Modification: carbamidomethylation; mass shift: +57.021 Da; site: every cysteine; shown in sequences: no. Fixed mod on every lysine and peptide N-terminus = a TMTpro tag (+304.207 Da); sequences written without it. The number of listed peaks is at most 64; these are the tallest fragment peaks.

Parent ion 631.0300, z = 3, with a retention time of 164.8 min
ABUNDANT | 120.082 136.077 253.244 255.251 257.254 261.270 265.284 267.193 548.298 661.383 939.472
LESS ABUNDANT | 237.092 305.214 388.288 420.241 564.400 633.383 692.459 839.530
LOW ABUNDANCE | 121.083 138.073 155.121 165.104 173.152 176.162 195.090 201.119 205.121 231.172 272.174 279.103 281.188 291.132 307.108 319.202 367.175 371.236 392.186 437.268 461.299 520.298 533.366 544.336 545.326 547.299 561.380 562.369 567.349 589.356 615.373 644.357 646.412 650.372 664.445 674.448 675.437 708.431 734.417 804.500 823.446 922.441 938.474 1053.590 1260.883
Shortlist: {"DQIYDIFQKL": "near certain"}
Chemical formula: C76[13C]14H141N15[15N]4O24; Monoisotopic mass: 1890.0748 Da; Precursor mass error: -3.5 ppm; Share of listed intensity explained: 36%; Backbone bonds with an ion: 7 of 9; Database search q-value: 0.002; Cleavage: one end was not made by the enzyme; Order not fixed by the main ion series: Y4-D5, K9-L10
Annotation: 136.08 [imm(Y)] | 120.08 [imm(F)] | 548.30 [b2] | 939.47 [b5] | 661.38 [b3] | 564.40 [y2] | 420.24 [b1] | 839.53 [y4] | 692.46 [y3] | 633.38 [a3] | 305.21 [cleaved tag] | 675.44 [y3-NH3] | 644.36 [b3-NH3] | 708.43 [internal FQK] | 674.45 [y3-H2O] | 922.44 [b5-NH3]

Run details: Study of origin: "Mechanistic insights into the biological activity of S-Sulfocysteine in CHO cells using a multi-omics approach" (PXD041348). organism=Cricetulus griseus. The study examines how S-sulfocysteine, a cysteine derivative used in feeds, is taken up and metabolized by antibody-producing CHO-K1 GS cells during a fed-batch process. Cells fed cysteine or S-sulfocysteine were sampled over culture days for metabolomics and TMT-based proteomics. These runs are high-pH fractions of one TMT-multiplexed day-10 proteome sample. Sample conditions: run type: fraction series; strain: CHO-K1 GS; material: cells; extract: tryptic peptides, high pH reversed-phase fraction; fraction: fraction 3. Peptides were generated by digestion with trypsin. Run on timsTOF Pro.